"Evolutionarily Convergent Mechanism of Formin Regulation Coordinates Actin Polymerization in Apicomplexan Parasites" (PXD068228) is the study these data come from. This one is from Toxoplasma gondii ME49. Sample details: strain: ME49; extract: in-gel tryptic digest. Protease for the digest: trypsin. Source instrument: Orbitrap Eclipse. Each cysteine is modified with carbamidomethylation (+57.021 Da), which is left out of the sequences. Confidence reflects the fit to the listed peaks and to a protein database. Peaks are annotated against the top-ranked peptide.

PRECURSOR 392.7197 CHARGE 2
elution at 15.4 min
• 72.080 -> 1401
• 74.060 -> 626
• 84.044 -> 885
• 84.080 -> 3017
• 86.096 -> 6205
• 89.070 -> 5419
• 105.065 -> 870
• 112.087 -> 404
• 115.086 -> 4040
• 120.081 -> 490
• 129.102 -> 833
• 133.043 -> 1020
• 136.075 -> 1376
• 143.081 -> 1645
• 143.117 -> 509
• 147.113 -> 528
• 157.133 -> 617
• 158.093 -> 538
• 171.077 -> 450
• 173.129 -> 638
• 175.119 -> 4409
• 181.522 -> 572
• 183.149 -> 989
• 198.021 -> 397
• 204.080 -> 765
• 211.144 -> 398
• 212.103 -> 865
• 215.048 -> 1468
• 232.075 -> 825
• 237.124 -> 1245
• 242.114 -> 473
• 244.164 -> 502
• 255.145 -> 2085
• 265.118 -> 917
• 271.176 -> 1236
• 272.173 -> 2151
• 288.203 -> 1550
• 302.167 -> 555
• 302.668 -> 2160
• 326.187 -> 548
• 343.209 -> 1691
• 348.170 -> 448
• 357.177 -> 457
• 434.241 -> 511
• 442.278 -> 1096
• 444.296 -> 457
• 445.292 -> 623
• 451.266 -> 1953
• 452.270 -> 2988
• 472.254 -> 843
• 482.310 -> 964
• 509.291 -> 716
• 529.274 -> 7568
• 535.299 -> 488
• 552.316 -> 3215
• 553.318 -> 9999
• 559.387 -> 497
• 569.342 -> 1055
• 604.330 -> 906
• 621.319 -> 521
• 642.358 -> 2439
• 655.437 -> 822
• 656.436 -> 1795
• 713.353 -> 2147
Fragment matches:
- 175.119: y1
- 272.173: y2
- 343.209: y3
- 472.254: y4
- 529.274: y5
- 642.358: y6
- 143.081: b2
- 158.093: y1-NH3
- 255.145: y2-NH3
- 326.187: y3-NH3
- 115.086: a2
- 84.044: immonium E-H2O
- 86.096: immonium L/I
- 112.087: immonium R-NH3
Sequences that fit:
- AALGEAPR, 0.99
Mods: none | Formula: C33H57N11O11 | Calculated monoisotopic mass: 783.4239 Da | Intensity explained: 36% | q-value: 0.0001 | From protein: Putative amino acid transporter AAT1 (AAT1, S8G5X3) | Protein positions: 422-429 | Species: Toxoplasma gondii | Precursor neutral mass: 783.425 Da | Residues whose order the peaks leave open: none